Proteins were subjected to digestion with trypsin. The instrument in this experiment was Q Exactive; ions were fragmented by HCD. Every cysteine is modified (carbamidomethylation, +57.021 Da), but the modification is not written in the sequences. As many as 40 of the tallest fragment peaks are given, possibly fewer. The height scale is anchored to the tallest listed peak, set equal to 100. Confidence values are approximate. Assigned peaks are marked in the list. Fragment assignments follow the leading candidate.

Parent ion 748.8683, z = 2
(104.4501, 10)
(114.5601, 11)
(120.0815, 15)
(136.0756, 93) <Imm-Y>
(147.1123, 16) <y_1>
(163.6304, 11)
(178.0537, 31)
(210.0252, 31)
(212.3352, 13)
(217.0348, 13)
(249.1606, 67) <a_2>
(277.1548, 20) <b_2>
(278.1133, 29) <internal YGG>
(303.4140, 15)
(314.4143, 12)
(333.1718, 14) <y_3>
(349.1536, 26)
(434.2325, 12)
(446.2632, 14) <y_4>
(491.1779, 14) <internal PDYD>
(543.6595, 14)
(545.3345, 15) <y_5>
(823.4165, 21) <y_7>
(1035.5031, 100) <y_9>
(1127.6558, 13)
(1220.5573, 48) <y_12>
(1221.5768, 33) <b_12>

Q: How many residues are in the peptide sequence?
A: 14 residues long.

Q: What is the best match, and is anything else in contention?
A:
  IYGGAPDYDVLGEK	very strong, 99%

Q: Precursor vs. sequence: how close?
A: The calculated m/z is 748.8670, so the error is +1.7 ppm.

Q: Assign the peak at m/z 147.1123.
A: The annotation at m/z 147.1123 is y_1, which stands for the last residue (K), charge 1+.